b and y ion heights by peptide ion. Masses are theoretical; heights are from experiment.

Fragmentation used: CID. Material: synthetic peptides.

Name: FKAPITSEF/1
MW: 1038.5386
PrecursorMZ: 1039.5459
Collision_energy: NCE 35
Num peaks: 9
347.208 1 b3+
483.209 7 y4+
557.345 14 b5+
658.392 13 b6+
693.345 100 y6+
745.424 14 b7+
764.383 42 y7+
874.467 47 b8+
892.477 7 y8+

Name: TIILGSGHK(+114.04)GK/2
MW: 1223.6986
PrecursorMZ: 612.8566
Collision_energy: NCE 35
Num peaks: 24
204.134 4 y2+
215.139 23 b2+
328.223 29 b3+
364.196 1 y6++
392.707 8 y7++
441.307 8 b4+
446.272 13 y3+
449.249 21 y8++
498.329 5 b5+
505.791 100 y9++
511.293 3 b9++
539.804 3 b10++
562.333 3 y10++
583.331 11 y4+
585.361 8 b6+
640.353 18 y5+
642.382 2 b7+
727.385 22 y6+
779.441 8 b8+
784.406 94 y7+
897.490 43 y8+
1010.574 26 y9+
1021.579 9 b9+
1078.600 5 b10+

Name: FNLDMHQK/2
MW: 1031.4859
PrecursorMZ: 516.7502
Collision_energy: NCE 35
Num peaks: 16
262.119 65 b2+
275.171 13 y2+
329.652 3 y5++
375.203 13 b3+
386.195 7 y6++
412.230 12 y3+
443.216 29 y7++
443.697 7 b7++
490.230 22 b4+
543.271 30 y4+
621.270 3 b5+
658.298 73 y5+
758.329 30 b6+
771.382 100 y6+
885.425 10 y7+
886.388 17 b7+

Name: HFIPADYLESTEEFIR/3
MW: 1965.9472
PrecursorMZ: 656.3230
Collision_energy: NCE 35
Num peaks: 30
285.135 3 b2+
288.203 18 y2+
341.171 2 b6++
397.706 3 y6++
398.219 12 b3+
422.703 8 b7++
435.271 26 y3+
441.222 3 y7++
479.245 42 b8++
505.743 5 y8++
543.766 37 b9++
562.285 6 y9++
564.314 40 y4+
566.309 6 b5+
587.282 20 b10++
637.806 6 b11++
681.336 18 b6+
693.357 75 y5+
702.328 9 b12++
766.849 29 b13++
785.375 2 y13++
794.404 23 y6+
840.383 63 b14++
841.917 34 y14++
844.399 58 b7+
881.436 42 y7+
896.925 100 b15++
957.483 18 b8+
1010.479 23 y8+
1086.526 9 b9+

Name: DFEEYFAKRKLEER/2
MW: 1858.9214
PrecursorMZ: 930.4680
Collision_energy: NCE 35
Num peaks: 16
304.162 4 y2+
546.288 3 y4+
657.828 1 b10++
670.378 16 y10++
674.383 5 y5+
684.251 2 b5+
734.899 11 y11++
799.420 4 y12++
830.484 2 y6+
831.320 2 b6+
843.412 7 b13++
872.954 100 y13++
902.357 5 b7+
1186.553 2 b9+
1556.774 8 b12+
1685.817 8 b13+

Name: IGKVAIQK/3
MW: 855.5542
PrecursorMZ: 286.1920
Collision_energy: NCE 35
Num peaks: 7
147.113 1 y1+
235.160 1 b5++
275.171 2 y2+
279.684 2 y5++
343.732 3 y6++
372.242 100 y7++
388.255 2 y3+